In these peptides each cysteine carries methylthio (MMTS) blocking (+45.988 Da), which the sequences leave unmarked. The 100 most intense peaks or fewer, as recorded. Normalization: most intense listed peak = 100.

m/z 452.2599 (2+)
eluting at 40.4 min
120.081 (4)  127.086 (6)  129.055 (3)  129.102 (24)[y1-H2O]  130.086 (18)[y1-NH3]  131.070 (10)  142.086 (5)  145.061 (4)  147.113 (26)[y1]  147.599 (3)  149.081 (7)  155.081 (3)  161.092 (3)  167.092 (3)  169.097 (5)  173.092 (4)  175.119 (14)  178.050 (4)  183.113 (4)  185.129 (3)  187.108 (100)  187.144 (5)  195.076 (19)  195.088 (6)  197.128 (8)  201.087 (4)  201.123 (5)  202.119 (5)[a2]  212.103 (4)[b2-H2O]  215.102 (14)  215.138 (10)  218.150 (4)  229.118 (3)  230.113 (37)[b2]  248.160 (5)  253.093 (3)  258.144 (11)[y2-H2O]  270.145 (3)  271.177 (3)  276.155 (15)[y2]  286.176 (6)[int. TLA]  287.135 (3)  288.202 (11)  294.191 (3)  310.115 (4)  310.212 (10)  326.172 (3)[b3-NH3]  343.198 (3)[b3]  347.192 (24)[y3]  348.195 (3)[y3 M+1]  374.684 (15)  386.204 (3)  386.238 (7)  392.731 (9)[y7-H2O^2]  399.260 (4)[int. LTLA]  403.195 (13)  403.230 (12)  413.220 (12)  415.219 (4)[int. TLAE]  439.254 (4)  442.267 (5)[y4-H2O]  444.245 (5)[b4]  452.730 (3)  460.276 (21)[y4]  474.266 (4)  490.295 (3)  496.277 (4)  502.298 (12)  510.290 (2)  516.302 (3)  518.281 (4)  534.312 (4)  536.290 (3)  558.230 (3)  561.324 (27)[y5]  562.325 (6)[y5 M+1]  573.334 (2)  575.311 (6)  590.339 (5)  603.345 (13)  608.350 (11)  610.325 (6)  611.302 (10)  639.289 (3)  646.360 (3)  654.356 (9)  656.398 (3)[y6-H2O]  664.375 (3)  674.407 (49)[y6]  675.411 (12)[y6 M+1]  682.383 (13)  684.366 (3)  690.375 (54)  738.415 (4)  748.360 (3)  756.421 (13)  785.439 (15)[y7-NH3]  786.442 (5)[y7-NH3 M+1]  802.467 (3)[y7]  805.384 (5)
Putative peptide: TQLTLAEK, very strong
Mods: none
Chemical formula: C39H70N10O14
Precursor mass error: -2.3 ppm
Share of listed intensity explained: 37%
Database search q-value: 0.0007
Taxon: Marchantia polymorpha
Residues whose order the peaks leave open: none

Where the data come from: Source species: Marchantia polymorpha. Proteolytic enzyme: trypsin. Instrument = Orbitrap Exploris 480; fragmentation = HCD.